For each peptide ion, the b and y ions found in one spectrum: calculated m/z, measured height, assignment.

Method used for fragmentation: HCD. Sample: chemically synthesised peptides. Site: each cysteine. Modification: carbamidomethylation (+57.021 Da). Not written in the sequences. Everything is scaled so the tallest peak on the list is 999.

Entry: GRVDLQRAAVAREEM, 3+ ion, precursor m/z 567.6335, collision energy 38
150.058 230 y1
214.130 179 b2
313.198 51 b3
335.188 26 b6(2+)
413.238 307 b7(2+)
428.225 999 b4
448.757 51 b8(2+)
484.275 179 b9(2+)
516.766 77 y9(2+)
533.809 307 b10(2+)
541.309 359 b5
564.245 51 y4
569.328 256 b11(2+)
580.796 102 y10(2+)
635.282 333 y5
637.338 973 y11(2+)
669.368 128 b6
694.851 461 y12(2+)
734.350 256 y6
744.385 538 y13(2+)
805.387 333 y7
876.424 410 y8

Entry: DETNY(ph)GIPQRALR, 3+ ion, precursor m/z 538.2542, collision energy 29
175.119 70 y1
245.077 290 b2
258.174 10 y4(2+)
346.124 40 b3
359.240 30 y3
370.730 699 y6(2+)
427.272 20 y7(2+)
455.783 340 y8(2+)
577.298 330 y9(2+)
634.319 569 y10(2+)
684.843 999 y11(2+)
703.197 10 b5
740.453 100 y6

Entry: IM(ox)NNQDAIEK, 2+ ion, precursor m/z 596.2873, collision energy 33
147.113 569 y1
261.127 360 b2
276.155 529 y2
375.170 60 b3
389.239 250 y3
460.277 380 y4
489.213 50 b4
539.745 150 y9(2+)
575.304 310 y5
703.362 270 y6
732.298 30 b6
803.335 80 b7
817.405 360 y7
931.448 999 y8
1078.483 210 y9

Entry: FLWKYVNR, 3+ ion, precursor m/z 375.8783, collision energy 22
175.119 20 y1
261.160 110 b2
276.150 10 y4(2+)
289.162 70 y2
340.198 110 y5(2+)
388.230 120 y3
433.238 999 y6(2+)
489.780 480 y7(2+)
551.294 579 y4
679.389 230 y5
738.397 10 b5
865.468 10 y6